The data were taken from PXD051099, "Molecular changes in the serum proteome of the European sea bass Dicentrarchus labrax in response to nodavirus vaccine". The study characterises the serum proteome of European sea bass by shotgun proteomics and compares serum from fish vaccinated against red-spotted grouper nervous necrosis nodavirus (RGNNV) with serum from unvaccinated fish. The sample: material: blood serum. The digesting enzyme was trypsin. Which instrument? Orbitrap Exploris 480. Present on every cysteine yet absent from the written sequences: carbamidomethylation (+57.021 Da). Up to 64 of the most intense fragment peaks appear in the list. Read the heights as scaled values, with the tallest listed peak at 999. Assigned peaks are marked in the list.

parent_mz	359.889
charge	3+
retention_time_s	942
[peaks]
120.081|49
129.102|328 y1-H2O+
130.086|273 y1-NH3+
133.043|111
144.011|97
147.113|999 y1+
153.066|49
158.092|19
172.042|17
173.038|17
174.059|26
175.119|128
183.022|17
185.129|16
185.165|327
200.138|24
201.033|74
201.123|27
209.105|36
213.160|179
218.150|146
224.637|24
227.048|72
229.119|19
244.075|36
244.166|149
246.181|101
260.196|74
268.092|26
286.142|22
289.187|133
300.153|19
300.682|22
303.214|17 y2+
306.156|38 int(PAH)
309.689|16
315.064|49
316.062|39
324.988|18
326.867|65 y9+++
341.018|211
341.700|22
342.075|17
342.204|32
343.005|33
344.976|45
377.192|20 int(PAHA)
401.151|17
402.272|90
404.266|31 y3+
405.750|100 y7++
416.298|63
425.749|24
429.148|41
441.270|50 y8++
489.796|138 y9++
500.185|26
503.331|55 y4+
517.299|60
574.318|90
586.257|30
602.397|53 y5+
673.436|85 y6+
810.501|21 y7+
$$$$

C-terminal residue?
K, that is, lysine.

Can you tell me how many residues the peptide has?
10 residues long.

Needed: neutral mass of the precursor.
That works out to 1076.645 Da: (m/z − 1.00728) × 3.

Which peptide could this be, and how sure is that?
VPAHAVVTRK, confident